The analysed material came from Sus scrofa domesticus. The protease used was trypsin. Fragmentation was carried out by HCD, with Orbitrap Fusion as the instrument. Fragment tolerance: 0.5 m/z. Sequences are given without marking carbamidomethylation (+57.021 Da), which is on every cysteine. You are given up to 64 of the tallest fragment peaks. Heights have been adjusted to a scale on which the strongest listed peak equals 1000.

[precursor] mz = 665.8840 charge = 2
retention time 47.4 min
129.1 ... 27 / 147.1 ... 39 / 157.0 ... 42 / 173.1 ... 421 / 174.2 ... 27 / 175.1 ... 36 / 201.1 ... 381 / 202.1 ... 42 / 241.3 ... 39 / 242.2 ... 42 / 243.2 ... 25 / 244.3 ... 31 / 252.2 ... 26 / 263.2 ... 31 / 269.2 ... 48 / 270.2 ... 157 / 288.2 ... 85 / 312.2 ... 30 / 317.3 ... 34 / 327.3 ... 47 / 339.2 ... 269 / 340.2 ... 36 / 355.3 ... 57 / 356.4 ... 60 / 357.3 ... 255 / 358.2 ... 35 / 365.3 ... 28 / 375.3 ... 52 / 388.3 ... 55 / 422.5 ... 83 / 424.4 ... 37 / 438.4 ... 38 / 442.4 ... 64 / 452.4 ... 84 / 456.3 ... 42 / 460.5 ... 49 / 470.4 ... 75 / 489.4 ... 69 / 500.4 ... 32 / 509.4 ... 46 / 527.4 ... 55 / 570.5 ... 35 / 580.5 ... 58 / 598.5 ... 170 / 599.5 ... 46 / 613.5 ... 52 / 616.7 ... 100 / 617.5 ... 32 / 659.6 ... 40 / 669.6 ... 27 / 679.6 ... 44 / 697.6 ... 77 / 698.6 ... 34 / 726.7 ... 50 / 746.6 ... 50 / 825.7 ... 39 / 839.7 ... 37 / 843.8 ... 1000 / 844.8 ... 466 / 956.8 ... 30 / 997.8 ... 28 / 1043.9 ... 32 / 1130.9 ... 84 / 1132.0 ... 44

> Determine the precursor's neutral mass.
Taking the proton mass 1.00728 off the m/z and then multiplying by 2 gives 1329.753 Da.

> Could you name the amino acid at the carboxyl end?
Lysine, symbol K.

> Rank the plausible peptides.
* SLSSIPSGLTAAVK 0.99

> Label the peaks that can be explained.
147.1	y1
317.3	y3
388.3	y4
489.4	y5
659.6	y7
746.6	y8
843.8	y9
422.5	y9^2
1130.9	y12
201.1	b2
288.2	b3
375.3	b4
270.2	b3-H2O
357.3	b4-H2O
470.4	b5-H2O
173.1	a2
460.5	a5
358.2	b4-H2O+i
844.8	y9+i
1132.0	y12+i